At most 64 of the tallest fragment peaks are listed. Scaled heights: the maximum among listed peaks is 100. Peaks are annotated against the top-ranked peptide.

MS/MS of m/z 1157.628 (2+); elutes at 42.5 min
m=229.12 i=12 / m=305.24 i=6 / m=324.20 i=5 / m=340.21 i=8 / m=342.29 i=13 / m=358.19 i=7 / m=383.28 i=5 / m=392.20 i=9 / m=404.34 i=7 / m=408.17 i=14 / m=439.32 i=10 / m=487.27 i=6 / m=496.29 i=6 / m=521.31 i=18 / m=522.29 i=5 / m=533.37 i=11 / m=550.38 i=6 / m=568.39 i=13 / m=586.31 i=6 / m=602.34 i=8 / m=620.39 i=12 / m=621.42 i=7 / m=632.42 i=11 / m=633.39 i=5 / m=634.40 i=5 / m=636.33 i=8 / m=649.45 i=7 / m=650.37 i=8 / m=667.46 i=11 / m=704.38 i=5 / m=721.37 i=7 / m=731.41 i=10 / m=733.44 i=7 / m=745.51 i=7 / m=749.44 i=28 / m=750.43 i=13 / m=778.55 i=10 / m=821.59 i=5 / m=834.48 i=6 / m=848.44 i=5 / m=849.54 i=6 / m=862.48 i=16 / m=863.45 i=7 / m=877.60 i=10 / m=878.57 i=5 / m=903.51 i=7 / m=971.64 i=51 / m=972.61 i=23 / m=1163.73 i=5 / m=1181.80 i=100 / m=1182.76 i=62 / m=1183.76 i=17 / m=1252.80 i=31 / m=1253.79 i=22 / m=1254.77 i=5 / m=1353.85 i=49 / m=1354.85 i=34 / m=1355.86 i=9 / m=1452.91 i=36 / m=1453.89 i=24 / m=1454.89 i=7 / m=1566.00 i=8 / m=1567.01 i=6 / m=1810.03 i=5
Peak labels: [(305.24, "y3 +GTK"), (404.34, "y4 +V"), (533.37, "y5 +E"), (632.42, "y6 +V"), (745.51, "y7 +I"), (971.64, "y9 +PE"), (1181.80, "y11 +PI"), (1252.80, "y12 +A"), (1353.85, "y13 +T"), (1452.91, "y14 +V"), (1566.00, "y15 +I"), (1810.03, "y17 +DE"), (229.12, "b2 +EV"), (342.29, "b3 +I"), (620.39, "b5 +YD"), (749.44, "b6 +E"), (862.48, "b7 +I"), (1163.73, "y11-H2O"), (324.20, "b3-H2O"), (487.27, "b4-H2O"), (602.34, "b5-H2O"), (731.41, "b6-H2O"), (721.37, "a6"), (834.48, "a7"), (633.39, "y6 isotope"), (750.43, "b6 isotope"), (863.45, "b7 isotope"), (972.61, "y9 isotope"), (1182.76, "y11 isotope"), (1253.79, "y12 isotope"), (1354.85, "y13 isotope"), (1453.89, "y14 isotope"), (1567.01, "y15 isotope")]
Match: EVIYDEIVTAPIPEIVEVGTK (firm, 99%)
Formula: C106H172N22O35
Theoretical neutral mass: 2313.2355 Da
Share of listed intensity explained: 72%
Cleavages seen: 15 of 20

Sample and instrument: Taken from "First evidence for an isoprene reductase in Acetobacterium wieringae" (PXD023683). The sample: organism: enrichment culture (Acetobacterium wieringae and Comamonas sp.); material: cells; medium: H2/bicarbonate minimal medium; treatment: no isoprene; time: 10 days. Proteolytic enzyme: trypsin. Recorded with HCD fragmentation (instrument: Orbitrap Fusion Lumos). Expect fragment mass errors of up to 0.5 m/z.